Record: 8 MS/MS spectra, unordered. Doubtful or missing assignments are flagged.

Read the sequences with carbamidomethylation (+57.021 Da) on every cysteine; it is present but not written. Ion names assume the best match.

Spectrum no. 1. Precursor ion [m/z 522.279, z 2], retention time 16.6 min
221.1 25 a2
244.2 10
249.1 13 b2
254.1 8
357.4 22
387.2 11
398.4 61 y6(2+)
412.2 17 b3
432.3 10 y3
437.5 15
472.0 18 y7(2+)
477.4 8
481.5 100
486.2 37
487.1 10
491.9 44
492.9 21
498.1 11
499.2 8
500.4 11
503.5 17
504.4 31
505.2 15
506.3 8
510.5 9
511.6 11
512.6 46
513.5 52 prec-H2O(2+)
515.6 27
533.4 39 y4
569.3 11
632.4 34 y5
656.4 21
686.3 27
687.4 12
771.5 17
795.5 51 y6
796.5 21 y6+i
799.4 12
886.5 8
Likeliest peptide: TFYVTKER
Estimated probability: 0.99
Mods: none; Cleavages seen: 5 of 7

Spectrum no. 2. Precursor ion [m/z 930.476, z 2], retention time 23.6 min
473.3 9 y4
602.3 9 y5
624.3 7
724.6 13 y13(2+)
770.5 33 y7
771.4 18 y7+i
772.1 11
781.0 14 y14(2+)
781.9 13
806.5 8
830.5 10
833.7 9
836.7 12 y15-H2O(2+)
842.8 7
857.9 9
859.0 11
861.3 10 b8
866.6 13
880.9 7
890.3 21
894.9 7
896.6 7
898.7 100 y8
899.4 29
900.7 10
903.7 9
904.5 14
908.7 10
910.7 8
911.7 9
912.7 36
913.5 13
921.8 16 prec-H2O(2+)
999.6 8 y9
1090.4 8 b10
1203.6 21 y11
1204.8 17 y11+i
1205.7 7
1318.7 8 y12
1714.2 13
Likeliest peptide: GIELEDGM(+15.99)TQPAEVKVK
Estimated probability: 0.99
Mods: oxidation on M8; Cleavages seen: 9 of 16

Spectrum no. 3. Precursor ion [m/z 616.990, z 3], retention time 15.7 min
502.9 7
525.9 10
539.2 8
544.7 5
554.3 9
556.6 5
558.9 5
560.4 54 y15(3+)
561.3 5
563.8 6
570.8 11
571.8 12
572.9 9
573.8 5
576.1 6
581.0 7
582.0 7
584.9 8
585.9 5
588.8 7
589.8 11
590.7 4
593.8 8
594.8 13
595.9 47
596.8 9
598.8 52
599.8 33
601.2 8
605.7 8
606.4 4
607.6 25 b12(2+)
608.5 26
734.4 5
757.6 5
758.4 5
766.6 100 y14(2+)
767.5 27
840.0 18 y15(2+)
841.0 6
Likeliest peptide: GLM(+15.99)PNPKTGTVTM(+15.99)DVKK
Estimated probability: 0.90
Mods: oxidation on M3 and oxidation on M13; Cleavages seen: 3 of 16

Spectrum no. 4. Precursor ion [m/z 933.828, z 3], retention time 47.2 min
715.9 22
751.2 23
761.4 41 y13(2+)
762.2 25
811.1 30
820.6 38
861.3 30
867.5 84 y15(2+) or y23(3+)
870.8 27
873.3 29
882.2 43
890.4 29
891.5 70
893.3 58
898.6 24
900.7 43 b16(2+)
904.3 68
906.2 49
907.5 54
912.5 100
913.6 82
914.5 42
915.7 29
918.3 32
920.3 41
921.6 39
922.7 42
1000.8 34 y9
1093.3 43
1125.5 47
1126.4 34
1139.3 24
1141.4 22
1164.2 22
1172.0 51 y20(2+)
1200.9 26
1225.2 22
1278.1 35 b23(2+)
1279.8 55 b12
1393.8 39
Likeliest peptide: EASLGGNKFYLVKDYNSPTLIGWVK
Estimated probability: 0.90
Mods: none; Cleavages seen: 4 of 24

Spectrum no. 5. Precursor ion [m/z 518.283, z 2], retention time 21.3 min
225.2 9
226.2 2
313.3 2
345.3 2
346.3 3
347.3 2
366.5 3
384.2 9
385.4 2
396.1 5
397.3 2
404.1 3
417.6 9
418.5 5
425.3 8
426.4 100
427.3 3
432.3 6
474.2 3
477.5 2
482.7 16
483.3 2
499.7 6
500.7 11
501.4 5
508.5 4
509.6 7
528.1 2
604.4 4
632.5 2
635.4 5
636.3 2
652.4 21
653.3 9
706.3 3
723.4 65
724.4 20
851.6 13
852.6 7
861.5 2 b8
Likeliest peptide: VFGKGDKER
Estimated probability: 0.70
Competing matches: other 0.30

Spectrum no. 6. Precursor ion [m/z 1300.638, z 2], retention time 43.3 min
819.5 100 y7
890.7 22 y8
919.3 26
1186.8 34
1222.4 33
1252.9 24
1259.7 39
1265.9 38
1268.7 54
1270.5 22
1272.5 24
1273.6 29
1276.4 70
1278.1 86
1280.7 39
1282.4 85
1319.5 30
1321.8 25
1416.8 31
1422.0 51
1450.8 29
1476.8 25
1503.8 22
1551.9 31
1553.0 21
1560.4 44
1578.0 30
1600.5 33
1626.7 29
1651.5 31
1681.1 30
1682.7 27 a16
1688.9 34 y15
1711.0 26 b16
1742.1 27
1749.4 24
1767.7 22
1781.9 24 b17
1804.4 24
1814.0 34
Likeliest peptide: VNNDGSILVSEM(+15.99)NYSAAPGILTYR
Estimated probability: 0.60
Competing matches: other 0.40

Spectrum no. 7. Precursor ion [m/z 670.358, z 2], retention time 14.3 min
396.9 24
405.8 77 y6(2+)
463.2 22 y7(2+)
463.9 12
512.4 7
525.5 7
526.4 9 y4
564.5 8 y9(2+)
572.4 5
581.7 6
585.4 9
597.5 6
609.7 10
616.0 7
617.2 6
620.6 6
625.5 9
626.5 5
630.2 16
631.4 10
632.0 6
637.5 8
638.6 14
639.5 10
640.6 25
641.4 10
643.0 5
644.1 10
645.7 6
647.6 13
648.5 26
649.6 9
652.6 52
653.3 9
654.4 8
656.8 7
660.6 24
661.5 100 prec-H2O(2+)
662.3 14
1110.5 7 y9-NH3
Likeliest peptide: VISDDQRIHTR
Estimated probability: 0.99
Mods: none; Cleavages seen: 4 of 10

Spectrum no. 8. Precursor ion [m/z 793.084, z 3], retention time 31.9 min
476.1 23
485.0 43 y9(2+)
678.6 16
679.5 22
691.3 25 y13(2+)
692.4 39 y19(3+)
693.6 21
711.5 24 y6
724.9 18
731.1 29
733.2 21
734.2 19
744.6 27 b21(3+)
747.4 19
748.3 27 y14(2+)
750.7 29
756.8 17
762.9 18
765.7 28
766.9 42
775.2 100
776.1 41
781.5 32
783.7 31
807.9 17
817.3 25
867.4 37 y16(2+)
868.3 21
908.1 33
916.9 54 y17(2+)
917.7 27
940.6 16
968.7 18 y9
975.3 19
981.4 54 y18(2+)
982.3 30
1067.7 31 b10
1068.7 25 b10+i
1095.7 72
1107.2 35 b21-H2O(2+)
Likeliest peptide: STDLEVTHLALNDGTVEGLKHK
Estimated probability: 0.90
Mods: none; Cleavages seen: 10 of 21

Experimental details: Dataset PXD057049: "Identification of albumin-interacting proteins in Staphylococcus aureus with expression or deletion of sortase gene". This sample is of Staphylococcus aureus origin. Sample conditions: genotype: wild type; treatment: albumin bait; extract: albumin pull-down. Proteins were proteolysed with trypsin. Setup: LTQ Orbitrap Elite, CID. Fragment masses are of low resolution, good to about 0.5 m/z.